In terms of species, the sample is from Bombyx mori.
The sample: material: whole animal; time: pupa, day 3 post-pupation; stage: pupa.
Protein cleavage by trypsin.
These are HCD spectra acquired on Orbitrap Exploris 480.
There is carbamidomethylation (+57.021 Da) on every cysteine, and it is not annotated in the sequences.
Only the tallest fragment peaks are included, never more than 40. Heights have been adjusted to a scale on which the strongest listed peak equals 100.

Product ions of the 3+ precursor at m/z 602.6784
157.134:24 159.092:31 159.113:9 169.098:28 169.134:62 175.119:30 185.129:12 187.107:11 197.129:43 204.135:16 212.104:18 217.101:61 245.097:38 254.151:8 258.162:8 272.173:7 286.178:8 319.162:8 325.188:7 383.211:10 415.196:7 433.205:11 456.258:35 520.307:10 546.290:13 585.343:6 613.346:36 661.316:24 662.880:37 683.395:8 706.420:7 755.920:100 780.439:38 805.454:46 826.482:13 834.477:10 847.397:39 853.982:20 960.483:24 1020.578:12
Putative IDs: {"VPVWVWGRPEGAALLR": "firm, 99%"}
Chemical formula: C86H132N24O19
Explained intensity: 51%
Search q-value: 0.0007
Measured neutral mass: 1805.013 Da
Order not shown by the fragments: G7-R8, P9-L15
Peak identities:
157.134	AL-CO internal
159.092	Imm-W
169.134	a2
175.119	y1
185.129	AL internal
197.129	b2
383.211	PVW internal
520.307	y10 2+
613.346	y11 2+
662.880	y12 2+
755.920	y13 2+
805.454	y14 2+
826.482	y8
853.982	y15 2+